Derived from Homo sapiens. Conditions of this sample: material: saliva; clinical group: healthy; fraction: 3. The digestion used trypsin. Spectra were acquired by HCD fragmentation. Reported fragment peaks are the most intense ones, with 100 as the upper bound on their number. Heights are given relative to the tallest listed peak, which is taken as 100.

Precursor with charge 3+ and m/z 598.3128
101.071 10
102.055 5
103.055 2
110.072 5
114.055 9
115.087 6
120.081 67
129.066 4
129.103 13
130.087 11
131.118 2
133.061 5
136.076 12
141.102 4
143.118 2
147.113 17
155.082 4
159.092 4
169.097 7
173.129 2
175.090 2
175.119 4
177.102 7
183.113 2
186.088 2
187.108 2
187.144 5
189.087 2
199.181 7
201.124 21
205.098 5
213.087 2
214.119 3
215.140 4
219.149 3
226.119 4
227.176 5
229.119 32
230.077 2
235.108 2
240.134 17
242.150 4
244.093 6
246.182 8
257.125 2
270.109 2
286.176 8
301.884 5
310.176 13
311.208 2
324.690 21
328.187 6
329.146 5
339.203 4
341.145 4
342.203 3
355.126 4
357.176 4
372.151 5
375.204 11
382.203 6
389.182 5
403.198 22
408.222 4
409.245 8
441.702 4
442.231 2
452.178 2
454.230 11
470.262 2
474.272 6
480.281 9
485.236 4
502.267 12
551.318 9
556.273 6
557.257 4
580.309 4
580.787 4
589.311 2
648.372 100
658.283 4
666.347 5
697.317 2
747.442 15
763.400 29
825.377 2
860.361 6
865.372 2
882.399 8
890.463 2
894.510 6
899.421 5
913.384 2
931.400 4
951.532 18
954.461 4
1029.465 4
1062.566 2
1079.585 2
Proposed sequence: VEVNDR(+0.98)QGFVPAAYVK (toss-up, 60%) / VEVNDRQ(+0.98)GFVPAAYVK (long shot, 20%) / VEVN(+0.98)DRQGFVPAAYVK (long shot, 15%)
The site of the modification is ambiguous.
From protein: Spectrin alpha chain, non-erythrocytic 1 (SPTAN1, Q13813)
Position in protein: 1007-1022
Neutral mass: 1791.917 Da
Peak identities (first sequence):
m/z 101.071: imm. Q
m/z 102.055: imm. E
m/z 120.081: imm. F
m/z 129.103: y(1)-H2O
m/z 130.087: y(1)-NH3
m/z 136.076: imm. Y
m/z 141.102: internal-PA-CO
m/z 147.113: y(1)
m/z 169.097: internal-PA
m/z 177.102: internal-GF-CO
m/z 186.088: internal-QG
m/z 201.124: a(2)
m/z 205.098: internal-GF
m/z 214.119: internal-VN
m/z 229.119: b(2)
m/z 230.077: internal-ND
m/z 235.108: internal-AY
m/z 240.134: internal-PAA
m/z 246.182: y(2)
m/z 310.176: b(3)-H2O
m/z 324.690: y(6)++
m/z 328.187: b(3)
m/z 329.146: internal-VND
m/z 339.203: internal-VPAA
m/z 403.198: internal-PAAY
m/z 409.245: y(3)
m/z 441.702: b(8)-NH3++
m/z 442.231: b(4)
m/z 480.281: y(4)
m/z 502.267: internal-PAAYV
m/z 551.318: y(5)
m/z 557.257: b(5)
m/z 648.372: y(6)
m/z 697.317: b(6)-NH3
m/z 747.442: y(7)
m/z 825.377: b(7)-NH3
m/z 882.399: b(8)-NH3
m/z 894.510: y(8)
m/z 899.421: b(8)
m/z 951.532: y(9)
m/z 1029.465: b(9)-NH3
m/z 1062.566: y(10)-NH3
m/z 1079.585: y(10)